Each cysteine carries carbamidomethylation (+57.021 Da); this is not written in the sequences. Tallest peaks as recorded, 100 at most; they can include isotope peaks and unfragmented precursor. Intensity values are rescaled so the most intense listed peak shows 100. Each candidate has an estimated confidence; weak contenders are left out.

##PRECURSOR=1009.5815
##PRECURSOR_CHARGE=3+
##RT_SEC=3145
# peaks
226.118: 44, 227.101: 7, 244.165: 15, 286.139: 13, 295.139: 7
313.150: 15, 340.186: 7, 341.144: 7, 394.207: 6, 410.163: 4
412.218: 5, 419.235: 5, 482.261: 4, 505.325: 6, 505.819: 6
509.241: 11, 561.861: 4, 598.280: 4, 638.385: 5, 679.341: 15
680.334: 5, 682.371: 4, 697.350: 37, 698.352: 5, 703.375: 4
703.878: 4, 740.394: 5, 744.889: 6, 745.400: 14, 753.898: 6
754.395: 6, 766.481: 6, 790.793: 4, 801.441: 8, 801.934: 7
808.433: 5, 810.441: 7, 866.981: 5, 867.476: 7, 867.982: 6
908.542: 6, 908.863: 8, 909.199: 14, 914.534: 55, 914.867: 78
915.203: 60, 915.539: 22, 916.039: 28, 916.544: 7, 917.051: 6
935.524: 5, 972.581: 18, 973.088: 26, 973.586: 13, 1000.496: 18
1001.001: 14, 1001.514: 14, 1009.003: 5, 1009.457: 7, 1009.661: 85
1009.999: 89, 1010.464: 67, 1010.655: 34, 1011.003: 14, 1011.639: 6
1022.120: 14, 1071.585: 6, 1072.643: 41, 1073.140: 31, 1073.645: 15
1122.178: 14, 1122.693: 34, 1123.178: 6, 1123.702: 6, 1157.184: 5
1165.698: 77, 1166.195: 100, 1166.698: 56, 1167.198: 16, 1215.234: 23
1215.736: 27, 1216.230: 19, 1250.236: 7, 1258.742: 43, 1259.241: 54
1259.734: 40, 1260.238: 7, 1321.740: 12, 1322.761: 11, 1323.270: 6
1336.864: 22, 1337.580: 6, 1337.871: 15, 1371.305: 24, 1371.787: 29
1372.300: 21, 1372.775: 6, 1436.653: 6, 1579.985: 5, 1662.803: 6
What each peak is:
mz,ion
244.165,y2 +PK
505.325,y9^2
561.861,y10^2 +I
1336.864,y12 +TI
1579.985,y15 +SGV
916.039,y18^2 +GGH
972.581,y19^2 +I
1022.120,y20^2 +V
1072.643,y21^2 +T
1122.178,y22^2 +V
1165.698,y23^2 +S
1215.234,y24^2 +V
1258.742,y25^2 +S
1322.761,y26^2 +Q
1371.305,y27^2 +P
914.534,y27^3
286.139,b3 +GLD
598.280,b6 +PQS
697.350,b7 +V
1157.184,y23-NH3^2
1250.236,y25-NH3^2
679.341,b7-H2O
680.334,b7-NH3
226.118,PQ internal
295.139,PQS-H2O internal
313.150,PQS internal
341.144,DPQ internal
412.218,PQSV internal
638.385,PLLSQV internal
698.352,b7 M+1
914.867,y27^3 M+1
915.203,y27^3 M+2
915.539,y27^3 M+3
916.544,y18^2 M+1
917.051,y18^2 M+2
973.088,y19^2 M+1
973.586,y19^2 M+2
1073.140,y21^2 M+1
1073.645,y21^2 M+2
1166.195,y23^2 M+1
1166.698,y23^2 M+2
1167.198,y23^2 M+3
1215.736,y24^2 M+1
1216.230,y24^2 M+2
1259.241,y25^2 M+1
1259.734,y25^2 M+2
1260.238,y25^2 M+3
1323.270,y26^2 M+1
1337.871,y12 M+1
Sequence: GLDPQSVSVTVIGGHSGVTIIPLLSQVKPK (99%)
Modifications: none; Molecular formula: C136H232N36O41; Share of listed intensity explained: 63%; Cleavages seen: 15 of 29; Protein's organism: Nezara viridula; Residues the ladder does not order: G1-D3, G13-H15, S16-V18, T19-I20, P22-K28, P29-K30

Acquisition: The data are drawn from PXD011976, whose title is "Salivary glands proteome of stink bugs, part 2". The sample was obtained from Nezara viridula. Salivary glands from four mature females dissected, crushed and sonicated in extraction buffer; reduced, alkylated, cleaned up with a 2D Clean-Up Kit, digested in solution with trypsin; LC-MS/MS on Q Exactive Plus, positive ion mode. Conditions of this sample: material: salivary glands; sex and stage: mature female; extract: soluble protein extract, trypsin digest. The digest was prepared with trypsin. MS/MS acquired on Q Exactive Plus.